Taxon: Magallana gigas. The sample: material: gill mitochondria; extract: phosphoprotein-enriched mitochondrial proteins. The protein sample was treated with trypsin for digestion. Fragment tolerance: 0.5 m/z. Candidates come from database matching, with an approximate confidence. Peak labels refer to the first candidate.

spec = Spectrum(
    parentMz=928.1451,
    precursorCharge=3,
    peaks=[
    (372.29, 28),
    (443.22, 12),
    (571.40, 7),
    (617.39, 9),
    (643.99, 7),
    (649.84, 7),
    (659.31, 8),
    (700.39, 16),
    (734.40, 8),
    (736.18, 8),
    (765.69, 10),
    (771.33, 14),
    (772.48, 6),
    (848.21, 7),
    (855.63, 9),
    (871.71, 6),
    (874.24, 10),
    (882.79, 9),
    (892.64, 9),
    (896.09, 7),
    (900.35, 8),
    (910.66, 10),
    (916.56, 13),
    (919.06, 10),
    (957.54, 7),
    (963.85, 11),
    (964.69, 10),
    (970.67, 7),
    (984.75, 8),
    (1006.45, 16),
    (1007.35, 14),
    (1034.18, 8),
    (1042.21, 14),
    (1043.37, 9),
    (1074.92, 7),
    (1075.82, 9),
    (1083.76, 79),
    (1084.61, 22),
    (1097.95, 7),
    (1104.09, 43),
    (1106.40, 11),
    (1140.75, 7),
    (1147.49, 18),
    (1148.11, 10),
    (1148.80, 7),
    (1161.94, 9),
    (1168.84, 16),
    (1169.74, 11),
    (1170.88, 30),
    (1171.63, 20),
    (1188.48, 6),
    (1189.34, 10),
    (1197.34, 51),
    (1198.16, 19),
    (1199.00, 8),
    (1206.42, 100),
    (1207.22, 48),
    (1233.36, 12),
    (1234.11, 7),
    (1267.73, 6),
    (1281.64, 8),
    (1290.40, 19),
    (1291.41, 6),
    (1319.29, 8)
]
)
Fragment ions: y4 (372.29) | y5 +A (443.22) | y6 +Q (571.40) | y8 +AE (771.33) | y13²⁺ (649.84) | y25³⁺ (871.71) | b9 (957.54) | b17²⁺ (900.35) | b19²⁺ +NV (1006.45) | b22²⁺ +AEQ (1170.88) | b23²⁺ +A (1206.42) | b25²⁺ +PA (1290.40) | b23-H2O²⁺ (1197.34) | y7 or b7 (700.39) | y20²⁺ or b20²⁺ (1042.21) | y21²⁺ or b21²⁺ (1106.40) | y8 13C (772.48)
Proposed peptide: GLATDNKEQTVVVEVSQNVAEQAPAGK [probable]
Formula: C117H196N34O44; Mass error: -0.4 ppm; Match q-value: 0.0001; Precursor neutral mass: 2781.413 Da; Residues whose order the peaks leave open: G1-L2, A3-Q9, T10-E14, V15-Q17, N18-V19, A20-E21, P24-A25, G26-K27